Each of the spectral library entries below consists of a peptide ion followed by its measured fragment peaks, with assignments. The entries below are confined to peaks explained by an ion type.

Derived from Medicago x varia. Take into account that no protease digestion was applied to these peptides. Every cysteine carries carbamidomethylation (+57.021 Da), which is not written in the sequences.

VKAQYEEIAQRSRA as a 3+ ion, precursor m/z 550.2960
136.076/160 [Y immonium]
200.103/346 [internal AQ]
228.170/91 [b2]
259.093/53 [internal EE]
265.119/53 [internal YE-28]
293.113/85 [internal YE]
333.189/63 [y3]
401.238/141 [y7^2+]
422.155/70 [internal YEE]
465.760/120 [y8^2+]
530.281/97 [y9^2+]
600.322/119 [y5-17]
611.812/265 [y10^2+]
666.836/113 [y11-18^2+]
667.331/211 [y11-17^2+]
671.359/277 [y6-17]
675.841/797 [y11^2+]
711.360/999 [y12^2+]
775.406/84 [y13^2+]
784.442/115 [y7-17]
913.486/155 [y8-17]
1042.527/124 [y9-17]
1205.587/148 [y10-17]
Probability: 0.99

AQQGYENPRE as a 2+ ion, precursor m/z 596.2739
130.050/103 [y1-18]
136.076/999 [Y immonium]
148.060/97 [y1]
172.108/81 [a2]
183.076/467 [b2-17]
186.087/77 [internal QG]
200.103/535 [b2]
254.161/80 [internal PR]
287.136/105 [y2-17]
384.188/491 [y3-17]
401.214/583 [y3]
487.721/116 [y8-18^2+]
498.230/212 [y4-17]
515.257/450 [y4]
626.284/89 [y5-18]
644.300/415 [y5]
807.369/237 [y6]
846.371/84 [y7-18]
864.383/868 [y7]
974.430/161 [y8-18]
975.417/298 [y8-17]
992.443/656 [y8]
1103.480/128 [y9-17]
Probability: 0.99